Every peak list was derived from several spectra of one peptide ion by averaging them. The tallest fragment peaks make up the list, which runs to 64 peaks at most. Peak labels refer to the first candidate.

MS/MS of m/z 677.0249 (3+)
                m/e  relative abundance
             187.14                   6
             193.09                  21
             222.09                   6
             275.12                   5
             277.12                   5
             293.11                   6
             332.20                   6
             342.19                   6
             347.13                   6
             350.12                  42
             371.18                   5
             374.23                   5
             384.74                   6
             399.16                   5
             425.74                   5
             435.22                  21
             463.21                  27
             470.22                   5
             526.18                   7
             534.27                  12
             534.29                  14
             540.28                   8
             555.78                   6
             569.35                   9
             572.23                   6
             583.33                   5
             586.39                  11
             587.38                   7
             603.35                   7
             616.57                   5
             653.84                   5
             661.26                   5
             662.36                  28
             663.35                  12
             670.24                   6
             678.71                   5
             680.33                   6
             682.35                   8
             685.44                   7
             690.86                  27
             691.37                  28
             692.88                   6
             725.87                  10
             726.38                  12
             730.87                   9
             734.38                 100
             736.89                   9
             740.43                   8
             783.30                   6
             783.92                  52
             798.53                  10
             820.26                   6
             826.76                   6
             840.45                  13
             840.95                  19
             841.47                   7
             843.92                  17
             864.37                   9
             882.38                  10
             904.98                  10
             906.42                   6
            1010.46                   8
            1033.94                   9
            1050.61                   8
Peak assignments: 374.23 y3, 586.39 y5, 685.44 y6, 798.53 y7, 1050.61 y9, 583.33 y10^2, 662.36 y12^2, 690.86 y13^2, 734.38 y14^2, 783.92 y15^2, 840.45 y16^2, 904.98 y17^2, 350.12 b3, 463.21 b4, 569.35 y5-17, 653.84 y12-17^2, 682.35 y13-17^2, 725.87 y14-17^2, 193.09 a2, 435.22 a4, 293.11 internal YE, 342.19 internal ELV, 691.37 y13^2 13C, 726.38 y14-17^2 13C, 840.95 y16^2 13C
Putative peptide: GYELVSGGTDN[Deamidated]HLVLVNLK
Confidence: very strong, 99%
Elemental formula: C90H145N23O30; Calculated monoisotopic mass: 2028.0528 Da; Backbone bonds with an ion: 12 of 18

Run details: This one is from Zea mays. MS/MS fragmentation: CID.